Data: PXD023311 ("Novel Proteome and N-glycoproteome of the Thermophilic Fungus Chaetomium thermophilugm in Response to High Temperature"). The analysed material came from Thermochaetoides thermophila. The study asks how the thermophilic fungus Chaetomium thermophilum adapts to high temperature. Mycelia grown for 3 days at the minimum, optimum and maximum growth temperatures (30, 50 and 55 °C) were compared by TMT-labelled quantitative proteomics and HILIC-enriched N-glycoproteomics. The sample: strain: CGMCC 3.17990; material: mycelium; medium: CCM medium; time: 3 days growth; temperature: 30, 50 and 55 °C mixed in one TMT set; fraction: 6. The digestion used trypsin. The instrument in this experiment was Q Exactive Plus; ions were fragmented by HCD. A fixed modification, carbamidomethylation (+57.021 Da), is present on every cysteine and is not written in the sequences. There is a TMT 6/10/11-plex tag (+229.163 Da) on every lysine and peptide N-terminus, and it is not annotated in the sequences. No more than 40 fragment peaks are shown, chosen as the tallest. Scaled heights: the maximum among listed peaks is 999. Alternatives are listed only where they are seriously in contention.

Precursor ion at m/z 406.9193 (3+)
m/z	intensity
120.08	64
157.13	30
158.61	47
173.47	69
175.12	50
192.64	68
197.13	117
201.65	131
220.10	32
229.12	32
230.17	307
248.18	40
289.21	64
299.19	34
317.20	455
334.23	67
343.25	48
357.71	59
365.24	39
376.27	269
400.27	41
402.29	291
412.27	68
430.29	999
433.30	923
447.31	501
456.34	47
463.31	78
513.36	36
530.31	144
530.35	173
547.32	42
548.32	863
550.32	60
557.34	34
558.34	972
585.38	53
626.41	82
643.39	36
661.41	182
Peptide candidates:
1. SIQIDGK (secure)
Explained intensity: 76%; Protein's organism: Chaetomium thermophilum; Order taken from the database: none
What each peak is:
120.08	64	?
157.13	30	?
158.61	47	?
173.47	69	?
175.12	50	?
192.64	68	?
197.13	117	?
201.65	131	?
220.10	32	?
229.12	32	int. ID
230.17	307	cleaved tag
248.18	40	?
289.21	64	a1
299.19	34	?
317.20	455	b1
334.23	67	?
343.25	48	?
357.71	59	?
365.24	39	?
376.27	269	y1
400.27	41	?
402.29	291	a2
412.27	68	b2-H2O
430.29	999	b2
433.30	923	y2
447.31	501	?
456.34	47	?
463.31	78	?
513.36	36	?
530.31	144	y3-H2O
530.35	173	a3
547.32	42	?
548.32	863	y3
550.32	60	?
557.34	34	?
558.34	972	b3
585.38	53	?
626.41	82	?
643.39	36	y4-H2O
661.41	182	y4